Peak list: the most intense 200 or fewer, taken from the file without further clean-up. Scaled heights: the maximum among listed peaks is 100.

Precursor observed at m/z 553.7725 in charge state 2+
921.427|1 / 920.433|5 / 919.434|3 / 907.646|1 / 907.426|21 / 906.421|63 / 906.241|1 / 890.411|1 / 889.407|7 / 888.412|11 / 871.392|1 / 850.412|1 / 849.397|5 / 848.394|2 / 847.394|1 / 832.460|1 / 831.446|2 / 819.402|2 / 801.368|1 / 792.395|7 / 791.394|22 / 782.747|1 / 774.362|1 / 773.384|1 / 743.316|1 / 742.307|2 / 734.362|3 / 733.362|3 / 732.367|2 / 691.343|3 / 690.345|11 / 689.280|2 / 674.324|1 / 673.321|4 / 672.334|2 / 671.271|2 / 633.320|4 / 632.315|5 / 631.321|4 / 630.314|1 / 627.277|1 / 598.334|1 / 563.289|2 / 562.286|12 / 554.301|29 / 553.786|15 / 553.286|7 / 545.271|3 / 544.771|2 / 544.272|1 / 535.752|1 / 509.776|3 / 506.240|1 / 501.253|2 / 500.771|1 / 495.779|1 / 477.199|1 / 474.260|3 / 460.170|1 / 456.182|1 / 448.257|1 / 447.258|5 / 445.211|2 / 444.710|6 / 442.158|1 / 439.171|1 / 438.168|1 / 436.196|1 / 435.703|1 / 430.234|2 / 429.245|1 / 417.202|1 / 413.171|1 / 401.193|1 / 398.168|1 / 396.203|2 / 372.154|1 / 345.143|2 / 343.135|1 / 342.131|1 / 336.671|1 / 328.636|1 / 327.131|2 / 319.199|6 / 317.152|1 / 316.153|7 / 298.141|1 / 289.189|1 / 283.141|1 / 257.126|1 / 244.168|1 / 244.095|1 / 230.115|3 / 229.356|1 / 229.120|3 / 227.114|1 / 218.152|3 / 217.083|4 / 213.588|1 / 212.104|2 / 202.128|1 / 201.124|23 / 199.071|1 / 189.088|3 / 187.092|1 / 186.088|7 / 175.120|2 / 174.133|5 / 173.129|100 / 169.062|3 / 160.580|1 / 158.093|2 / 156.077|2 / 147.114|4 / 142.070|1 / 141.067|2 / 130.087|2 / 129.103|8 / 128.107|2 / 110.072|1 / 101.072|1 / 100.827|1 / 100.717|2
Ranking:
1. SLDTQDQTAK, almost certain
Modifications: none; Calculated monoisotopic mass: 1105.5251 Da; Share of listed intensity explained: 68%; Backbone bonds with an ion: 8 of 9; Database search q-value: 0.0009; From protein: DUF1657 domain-containing protein (SAMN02745219_02515, A0A1M6J5K1); Observed mass: 1105.530 Da; Order not shown by the fragments: S1-L2
Labelled peaks:
* 173.13 = a2
* 906.42 = y8
* 201.12 = b2
* 791.39 = y7
* 907.43 = y8 13C
* 562.29 = y5
* 888.41 = y8-H2O
* 690.35 = y6
* 129.10 = y1-H2O
* 316.15 = b3
* 792.40 = y7 13C
* 319.20 = y3
* 444.71 = y8-H2O(2+)
* 447.26 = y4
* 174.13 = a2 13C
* 147.11 = y1
* 673.32 = y6-NH3
* 217.08 = DT internal
* 691.34 = y6 13C
* 218.15 = y2
* 230.12 = TQ internal
* 229.12 = LD internal
* 189.09 = DT-CO internal
* 327.13 = DTQ-H2O internal
* 430.23 = y4-NH3
* 501.25 = y9-H2O(2+)
* 345.14 = DTQ internal
* 212.10 = TQ-H2O internal
* 445.21 = y8-H2O(2+) 13C
* 672.33 = y6-H2O
* 544.77 = precursor-H2O(2+)
* 563.29 = y5 13C
* 396.20 = y7(2+)
* 130.09 = y1-NH3
* 244.10 = QD internal
* 773.38 = y7-H2O
* 674.32 = y6-NH3 13C
* 101.07 = imm Q
* 429.25 = y4-H2O
* 417.20 = b4
* 774.36 = y7-NH3
* 871.39 = b8-H2O
* 460.17 = DTQD internal
* 372.15 = QDQ internal
* 448.26 = y4 13C
* 544.27 = y5-H2O
* 202.13 = b2 13C
* 336.67 = y6-H2O(2+)
* 298.14 = b3-H2O
* 199.07 = DT-H2O internal

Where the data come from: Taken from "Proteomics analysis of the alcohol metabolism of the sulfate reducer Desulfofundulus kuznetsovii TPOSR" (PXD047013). Sample species: Desulfofundulus sp. TPOSR. The sample: strain: TPOSR (DSM 110707); genome: GCF_011393055.1; material: cells; treatment: methanol (20 mM) as electron donor; time: mid-exponential phase. The proteins underwent trypsin digestion. Tandem mass spectra were obtained on Orbitrap Exploris 480 by means of HCD fragmentation.